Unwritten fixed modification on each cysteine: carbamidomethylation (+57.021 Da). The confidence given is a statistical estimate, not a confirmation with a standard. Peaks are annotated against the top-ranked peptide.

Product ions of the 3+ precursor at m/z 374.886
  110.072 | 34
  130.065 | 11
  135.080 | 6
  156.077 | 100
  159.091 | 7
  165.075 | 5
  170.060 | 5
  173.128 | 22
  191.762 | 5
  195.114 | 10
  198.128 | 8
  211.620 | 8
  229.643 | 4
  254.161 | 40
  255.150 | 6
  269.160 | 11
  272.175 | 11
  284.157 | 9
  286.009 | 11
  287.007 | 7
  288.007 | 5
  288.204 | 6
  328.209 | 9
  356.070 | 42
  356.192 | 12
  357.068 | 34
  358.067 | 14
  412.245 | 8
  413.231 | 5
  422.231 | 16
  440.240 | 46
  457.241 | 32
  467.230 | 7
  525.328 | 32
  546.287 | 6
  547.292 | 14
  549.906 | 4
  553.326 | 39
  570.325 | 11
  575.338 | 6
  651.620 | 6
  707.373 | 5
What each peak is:
156.08  y1+
269.16  y2+
356.19  y3+
457.24  y4+
570.33  y5+
254.16  b2+
440.24  b3+
553.33  b4+
422.23  b3-H2O+
211.62  b3-H2O++
412.25  a3+
525.33  a4+
110.07  immonium H
159.09  immonium W
Plausible peptides:
* RPWILTSLH (99%)
Chemical formula: C53H83N15O12; Theoretical neutral mass: 1121.6346 Da; Share of listed intensity explained: 59%; Backbone bonds with an ion: 7 of 8; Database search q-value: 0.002; Protein: Coatomer subunit alpha (COPA, P53621); Protein's organism: Homo sapiens; Peptide ends: one end was not made by the enzyme; Residues whose order the peaks leave open: R1-P2

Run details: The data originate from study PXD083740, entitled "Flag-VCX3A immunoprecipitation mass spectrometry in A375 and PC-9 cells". organism=Homo sapiens. Nuclear extracts by sequential fractionation, anti-Flag immunoprecipitation with Protein A/G beads, acid elution, trypsin digestion; label-free DDA LC-MS/MS on Q Exactive HF Orbitrap. Protein digestion was performed with trypsin. Fragmentation: HCD; instrument: Q Exactive HF.